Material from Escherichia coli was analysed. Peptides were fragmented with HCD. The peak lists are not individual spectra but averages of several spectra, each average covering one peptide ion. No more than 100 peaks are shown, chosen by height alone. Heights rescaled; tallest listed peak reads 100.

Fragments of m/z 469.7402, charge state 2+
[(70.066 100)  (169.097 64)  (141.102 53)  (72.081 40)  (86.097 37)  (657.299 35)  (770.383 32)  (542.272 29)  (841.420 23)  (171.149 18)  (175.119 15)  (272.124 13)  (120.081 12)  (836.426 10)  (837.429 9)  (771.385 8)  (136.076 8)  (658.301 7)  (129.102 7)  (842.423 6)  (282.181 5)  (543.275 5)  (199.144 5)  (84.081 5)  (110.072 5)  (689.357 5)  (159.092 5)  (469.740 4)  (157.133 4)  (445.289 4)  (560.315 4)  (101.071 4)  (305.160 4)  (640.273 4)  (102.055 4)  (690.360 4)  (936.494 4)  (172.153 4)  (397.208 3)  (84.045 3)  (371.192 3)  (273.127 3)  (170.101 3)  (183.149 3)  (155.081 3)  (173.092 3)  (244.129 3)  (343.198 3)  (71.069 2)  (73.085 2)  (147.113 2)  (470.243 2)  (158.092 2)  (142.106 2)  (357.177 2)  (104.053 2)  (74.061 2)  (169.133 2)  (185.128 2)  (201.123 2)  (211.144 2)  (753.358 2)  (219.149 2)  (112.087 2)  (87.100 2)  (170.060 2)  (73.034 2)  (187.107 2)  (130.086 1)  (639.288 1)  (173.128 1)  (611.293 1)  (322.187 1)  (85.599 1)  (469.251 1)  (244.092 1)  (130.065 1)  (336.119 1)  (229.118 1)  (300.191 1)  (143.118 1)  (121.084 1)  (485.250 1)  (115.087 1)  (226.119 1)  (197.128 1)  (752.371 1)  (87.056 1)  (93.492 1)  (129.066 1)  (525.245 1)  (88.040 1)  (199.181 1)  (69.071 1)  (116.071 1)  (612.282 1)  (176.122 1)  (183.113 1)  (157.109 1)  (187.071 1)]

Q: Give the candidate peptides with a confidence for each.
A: PALN(+0.98)GYFR (confident)

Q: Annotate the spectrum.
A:
ion	m/z
immonium P	70.066
immonium P iso1	71.069
immonium L/I	86.097
immonium L/I iso1	87.100
immonium R-NH3	112.087
immonium F	120.081
immonium F iso1	121.084
immonium Y	136.076
a2	141.102
a2 iso1	142.106
y1-H2O	157.109
internal-AL-CO	157.133
y1-NH3	158.092
b2	169.097
b2 iso1	170.101
y1	175.119
y1 iso1	176.122
internal-AL	185.128
internal-LN(+0.98)-CO	201.123
internal-LN(+0.98)	229.118
b3	282.181
y2-NH3	305.160
y2	322.187
internal-N(+0.98)GY	336.119
internal-ALN(+0.98)G	357.177
b4	397.208
precursor++	469.740
precursor++ iso1	470.243
y3	485.250
y4-NH3	525.245
y4	542.272
y4 iso1	543.275
y5-NH3	640.273
y5	657.299
y5 iso1	658.301
y6-NH3	753.358
y6	770.383
y6 iso1	771.385
y7	841.420
y7 iso1	842.423

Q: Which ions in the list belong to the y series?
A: y1, y2, y3, y4, y5, y6 and y7.

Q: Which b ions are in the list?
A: b2, b3 and b4.

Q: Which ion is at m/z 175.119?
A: m/z 175.119, ion y1, the last residue (R), charge 1+.